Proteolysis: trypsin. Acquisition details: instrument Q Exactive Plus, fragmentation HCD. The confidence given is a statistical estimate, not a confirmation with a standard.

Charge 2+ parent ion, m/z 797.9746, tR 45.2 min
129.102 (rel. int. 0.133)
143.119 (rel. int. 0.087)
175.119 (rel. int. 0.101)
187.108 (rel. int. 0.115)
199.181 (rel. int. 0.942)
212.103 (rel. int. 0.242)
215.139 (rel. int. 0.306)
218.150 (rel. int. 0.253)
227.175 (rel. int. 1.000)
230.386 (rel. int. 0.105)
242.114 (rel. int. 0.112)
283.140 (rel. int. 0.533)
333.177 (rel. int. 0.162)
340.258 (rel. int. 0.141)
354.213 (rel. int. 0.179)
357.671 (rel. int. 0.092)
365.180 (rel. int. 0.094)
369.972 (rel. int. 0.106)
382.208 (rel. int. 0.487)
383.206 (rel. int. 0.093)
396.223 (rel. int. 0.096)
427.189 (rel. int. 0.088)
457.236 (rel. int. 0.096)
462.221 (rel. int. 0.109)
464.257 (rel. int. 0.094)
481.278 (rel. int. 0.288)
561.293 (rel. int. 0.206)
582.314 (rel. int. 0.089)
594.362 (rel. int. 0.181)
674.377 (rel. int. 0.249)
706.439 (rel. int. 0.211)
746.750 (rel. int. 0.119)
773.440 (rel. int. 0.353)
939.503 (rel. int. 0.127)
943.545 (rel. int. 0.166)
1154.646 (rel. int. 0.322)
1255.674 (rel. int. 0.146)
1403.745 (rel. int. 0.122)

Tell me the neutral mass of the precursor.
Take the m/z, subtract 1.00728, multiply what remains by 2, and you get 1593.935 Da.

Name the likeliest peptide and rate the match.
LLLTPNAVVIVEDAK, very strong, 99%

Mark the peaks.
- y2 +AK, 218.150
- y3 +D, 333.177
- y4 +E, 462.221
- y5 +V, 561.293
- y6 +I, 674.377
- y7 +V, 773.440
- y9 +AV, 943.545
- y11 +PN, 1154.646
- y12 +T, 1255.674
- b2 +LL, 227.175
- b3 +L, 340.258
- y1-18, 129.102
- a2, 199.181
- internal PN, 212.103
- internal LT, 215.139
- internal PNA, 283.140
- internal PNAV, 382.208
- internal PNAVV, 481.278
- internal PNAVVI, 594.362

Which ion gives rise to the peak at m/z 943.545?
That's y9 at m/z 943.545, in other words the last 9 residues (AVVIVEDAK), charge 1+.

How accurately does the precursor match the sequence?
Using the theoretical m/z of 797.9744, one obtains an error of +0.3 ppm.